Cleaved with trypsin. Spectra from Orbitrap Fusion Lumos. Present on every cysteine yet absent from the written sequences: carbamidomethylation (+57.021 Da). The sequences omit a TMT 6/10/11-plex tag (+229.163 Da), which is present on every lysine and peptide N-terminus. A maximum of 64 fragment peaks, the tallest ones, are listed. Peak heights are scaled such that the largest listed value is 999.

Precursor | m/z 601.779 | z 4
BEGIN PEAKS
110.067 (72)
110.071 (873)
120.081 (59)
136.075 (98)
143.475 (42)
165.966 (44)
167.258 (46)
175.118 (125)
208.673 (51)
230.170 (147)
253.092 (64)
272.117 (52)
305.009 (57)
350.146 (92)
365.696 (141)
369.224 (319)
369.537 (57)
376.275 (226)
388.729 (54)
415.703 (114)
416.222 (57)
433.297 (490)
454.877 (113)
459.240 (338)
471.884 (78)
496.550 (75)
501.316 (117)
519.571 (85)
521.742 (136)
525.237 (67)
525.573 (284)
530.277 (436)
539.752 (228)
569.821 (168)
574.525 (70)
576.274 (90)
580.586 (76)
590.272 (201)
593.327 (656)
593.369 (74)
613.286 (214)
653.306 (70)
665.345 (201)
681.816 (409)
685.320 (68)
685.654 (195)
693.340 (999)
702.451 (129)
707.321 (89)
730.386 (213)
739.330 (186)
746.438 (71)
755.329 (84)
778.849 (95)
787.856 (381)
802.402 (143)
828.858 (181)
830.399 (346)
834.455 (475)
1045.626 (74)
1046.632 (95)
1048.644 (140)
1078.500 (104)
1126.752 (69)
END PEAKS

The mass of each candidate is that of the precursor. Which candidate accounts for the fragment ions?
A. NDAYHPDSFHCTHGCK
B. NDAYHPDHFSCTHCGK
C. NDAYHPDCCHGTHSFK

Candidate B: NDAYHPDHFSCTHCGK. Count the b and y ions that match: 19 for A, 23 for B and 12 for C.

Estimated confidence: confident
Annotated peaks:
693.340  b4
110.071  H immonium
593.327  y3
433.297  y2
530.277  b3
681.816  y9++
787.856  y11++
830.399  b5
459.240  b2
525.573  y11+++
539.752  y7++
376.275  y1
613.286  y8++
730.386  y4
665.345  a4
590.272  b8++
739.330  y10++
828.858  b12-H2O++
230.170  whole tag
802.402  a5
365.696  y4++
521.742  b7++
415.703  b5++
454.877  y9+++
1078.500  y7
136.075  Y immonium
778.849  y11-H2O++
350.146  int(HPD)
707.321  b10++
471.884  b10+++
253.092  int(DH)
120.081  F immonium
416.222  y5++